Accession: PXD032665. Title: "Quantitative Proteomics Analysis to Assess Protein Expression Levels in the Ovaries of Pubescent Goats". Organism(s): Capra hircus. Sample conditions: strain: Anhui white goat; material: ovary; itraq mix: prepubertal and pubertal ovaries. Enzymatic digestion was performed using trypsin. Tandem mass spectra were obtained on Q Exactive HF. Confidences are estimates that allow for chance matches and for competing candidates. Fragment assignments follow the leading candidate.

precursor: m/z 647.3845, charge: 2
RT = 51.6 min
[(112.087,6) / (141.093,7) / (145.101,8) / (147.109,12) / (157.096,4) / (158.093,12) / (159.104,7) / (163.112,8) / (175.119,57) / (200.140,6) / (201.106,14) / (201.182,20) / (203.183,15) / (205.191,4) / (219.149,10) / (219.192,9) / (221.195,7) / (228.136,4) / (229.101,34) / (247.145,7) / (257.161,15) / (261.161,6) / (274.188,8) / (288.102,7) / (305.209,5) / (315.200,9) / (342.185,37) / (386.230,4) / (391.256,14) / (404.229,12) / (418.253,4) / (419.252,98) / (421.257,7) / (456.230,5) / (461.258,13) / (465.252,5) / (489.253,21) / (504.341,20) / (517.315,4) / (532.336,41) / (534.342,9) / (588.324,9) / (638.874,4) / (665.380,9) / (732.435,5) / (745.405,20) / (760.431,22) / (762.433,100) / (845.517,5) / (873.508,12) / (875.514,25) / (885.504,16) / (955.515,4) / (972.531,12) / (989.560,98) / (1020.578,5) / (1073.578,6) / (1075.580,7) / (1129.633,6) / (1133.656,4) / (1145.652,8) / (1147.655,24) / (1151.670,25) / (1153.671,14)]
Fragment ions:
m/z 175.119: y1
m/z 274.188: y2
m/z 421.257: y3
m/z 534.342: y4
m/z 665.380: y5
m/z 762.433: y6
m/z 875.514: y7
m/z 419.252: b1
m/z 532.336: b2
m/z 760.431: b4
m/z 873.508: b5
m/z 1020.578: b6
m/z 158.093: y1-NH3
m/z 257.161: y2-NH3
m/z 404.229: y3-NH3
m/z 517.315: y4-NH3
m/z 745.405: y6-NH3
m/z 391.256: a1
m/z 504.341: a2
m/z 732.435: a4
m/z 845.517: a5
m/z 638.874: parent-NH3(2+)
m/z 201.106: int. PM-CO
m/z 219.149: int. FV-CO
m/z 229.101: int. PM
m/z 247.145: int. FV
m/z 261.161: int. LF
m/z 342.185: int. IPM
m/z 489.253: int. PMLF
m/z 588.324: int. PMLFV
m/z 112.087: imm R-NH3
m/z 305.209: whole tag
Shortlist:
1. [iTRAQ8plex]-NIPMLFVR - near certain, 99%
Modifications: an iTRAQ 8-plex tag on the N-terminus | Chemical formula: C53[13C]7H100N15[15N]O13S | Calculated monoisotopic mass: 1292.7582 Da | Explained intensity: 63% | Bonds covered: 7 of 7 | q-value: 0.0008 | Organism: Capra hircus | Residues the ladder does not order: none